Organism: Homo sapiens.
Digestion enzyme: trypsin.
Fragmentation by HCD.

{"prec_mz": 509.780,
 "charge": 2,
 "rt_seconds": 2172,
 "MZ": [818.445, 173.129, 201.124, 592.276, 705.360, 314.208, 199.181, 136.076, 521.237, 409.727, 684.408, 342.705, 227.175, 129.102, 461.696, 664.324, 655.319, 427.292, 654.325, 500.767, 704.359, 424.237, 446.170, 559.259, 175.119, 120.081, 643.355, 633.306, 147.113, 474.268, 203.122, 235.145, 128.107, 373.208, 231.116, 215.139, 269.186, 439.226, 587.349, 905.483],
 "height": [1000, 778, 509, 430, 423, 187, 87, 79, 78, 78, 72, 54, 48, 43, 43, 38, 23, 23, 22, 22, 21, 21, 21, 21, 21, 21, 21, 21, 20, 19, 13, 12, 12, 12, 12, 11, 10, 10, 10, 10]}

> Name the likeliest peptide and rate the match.
TVLIAC(+57.02)N(+0.98)VK
Confidence in the match: fairly confident, 90%

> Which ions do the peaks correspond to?
147.113	y1
521.237	y4
592.276	y5
705.360	y6
818.445	y7
409.727	y7++
201.124	b2
314.208	b3
427.292	b4
129.102	y1-H2O
173.129	a2
199.181	internal LI-CO
227.175	internal LI
446.170	internal AC(+57.02)N(+0.98)V

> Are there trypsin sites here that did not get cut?
No.

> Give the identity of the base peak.
The signal at m/z 818.445 is annotated y7: the last 7 residues (LIACNVK), charge 1+.

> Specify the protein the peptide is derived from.
DNA replication licensing factor MCM3 (MCM3, P25205), residues 258 to 266.

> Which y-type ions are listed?
y1, y4, y5, y6 and y7.